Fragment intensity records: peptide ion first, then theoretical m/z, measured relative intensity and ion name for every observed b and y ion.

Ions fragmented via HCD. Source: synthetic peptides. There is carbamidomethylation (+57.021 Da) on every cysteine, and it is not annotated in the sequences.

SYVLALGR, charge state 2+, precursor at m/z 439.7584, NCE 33
175.119,100 (y1)
232.140,2 (y2)
251.103,13 (b2)
345.224,3 (y3)
350.171,2 (b3)
416.262,11 (y4)
529.346,22 (y5)
628.414,20 (y6)
704.398,1 (b7)

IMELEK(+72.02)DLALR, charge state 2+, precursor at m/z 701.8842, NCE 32
175.119,100 (y1)
245.132,63 (b2)
288.203,42 (y2)
294.179,9 (y5²⁺)
359.240,19 (y3)
374.174,32 (b3)
394.237,6 (y6²⁺)
458.759,3 (y7²⁺)
466.226,5 (b7²⁺)
472.324,16 (y4)
515.301,6 (y8²⁺)
522.768,2 (b8²⁺)
558.286,7 (b9²⁺)
587.351,39 (y5)
616.301,3 (b5)
645.342,11 (y10²⁺)
787.467,43 (y6)
816.417,1 (b6)
916.510,59 (y7)
1029.594,46 (y8)
1115.565,1 (b9)
1158.636,67 (y9)
1289.677,16 (y10)

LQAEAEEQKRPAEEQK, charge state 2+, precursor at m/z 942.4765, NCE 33
147.113,42 (y1)
242.150,51 (b2)
313.187,17 (b3)
513.267,21 (b5)
899.411,100 (b8)
985.543,73 (y8)
1113.601,30 (y9)
1242.644,62 (y10)
1371.686,36 (y11)

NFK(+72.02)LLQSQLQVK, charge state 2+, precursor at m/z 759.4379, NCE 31
147.113,38 (y1)
246.181,12 (y2)
262.119,18 (b2)
374.240,29 (y3)
462.235,100 (b3)
472.282,2 (y8²⁺)
487.324,17 (y4)
575.319,29 (b4)
615.382,10 (y5)
628.882,9 (y10²⁺)
688.403,4 (b5)
702.414,79 (y6)
702.417,79 (y11²⁺)
830.473,30 (y7)
943.557,73 (y8)
1056.641,55 (y9)
1256.757,26 (y10)

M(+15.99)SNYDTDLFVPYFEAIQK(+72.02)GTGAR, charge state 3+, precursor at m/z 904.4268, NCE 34
175.119,65 (y1)
235.075,23 (b2)
246.156,9 (y2)
303.178,16 (y3)
349.118,13 (b3)
404.225,14 (y4)
461.247,67 (y5)
512.181,10 (b4)
627.208,9 (b5)
661.363,54 (y6)
789.421,81 (y7)
843.283,30 (b7)
902.505,56 (y8)
956.367,25 (b8)
973.543,64 (y9)
1102.585,50 (y10)
1103.435,15 (b9)
1202.503,8 (b10)
1249.654,50 (y11)
1412.717,26 (y12)
1509.770,100 (y13)

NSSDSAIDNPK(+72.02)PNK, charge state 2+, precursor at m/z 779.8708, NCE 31
147.113,49 (y1)
202.082,49 (b2)
261.156,15 (y2)
289.114,5 (b3)
358.208,100 (y3)
404.141,10 (b4)
558.325,3 (y4)
562.210,18 (b6)
578.304,3 (y10²⁺)
655.377,53 (y5)
675.294,10 (b7)
722.849,8 (y13²⁺)
769.420,18 (y6)
884.447,44 (y7)
904.364,6 (b9)
997.531,23 (y8)
1068.568,16 (y9)
1155.600,15 (y10)
1270.627,15 (y11)
1298.586,1 (b12)
1357.659,13 (y12)
1444.691,5 (y13)

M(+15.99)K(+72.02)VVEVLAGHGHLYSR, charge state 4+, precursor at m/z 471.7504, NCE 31
175.119,24 (y1)
262.151,10 (y2)
269.653,2 (y4²⁺)
273.651,1 (b4²⁺)
290.484,2 (y7³⁺)
309.491,1 (y8³⁺)
333.170,10 (y9³⁺)
338.182,11 (y5²⁺)
348.159,32 (b2)
366.693,2 (y6²⁺)
370.865,7 (y10³⁺)
403.881,1 (b11³⁺)
403.888,1 (y11³⁺)
425.214,18 (y3)
435.222,25 (y7²⁺)
447.227,32 (b3)
463.733,42 (y8²⁺)
479.925,1 (y13³⁺)
487.262,3 (b13³⁺)
499.252,100 (y9²⁺)
538.298,9 (y4)
546.296,22 (b4)
555.794,52 (y10²⁺)
576.808,1 (b10²⁺)
605.318,9 (b11²⁺)
605.328,9 (y11²⁺)
669.849,3 (y12²⁺)
675.338,35 (b5)
730.390,1 (b13²⁺)
732.379,29 (y6)
774.407,12 (b6)
869.438,3 (y7)
926.459,6 (y8)
997.496,1 (y9)
1209.630,1 (b11)
1209.649,1 (y11)

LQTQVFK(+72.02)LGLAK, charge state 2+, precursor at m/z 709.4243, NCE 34
147.113,56 (y1)
218.150,41 (y2)
242.150,100 (b2)
331.234,13 (y3)
343.198,17 (b3)
388.255,64 (y4)
471.256,3 (b4)
501.340,53 (y5)
570.325,5 (b5)
701.456,39 (y6)
848.524,100 (y7)
947.592,60 (y8)
1075.651,28 (y9)
1176.699,89 (y10)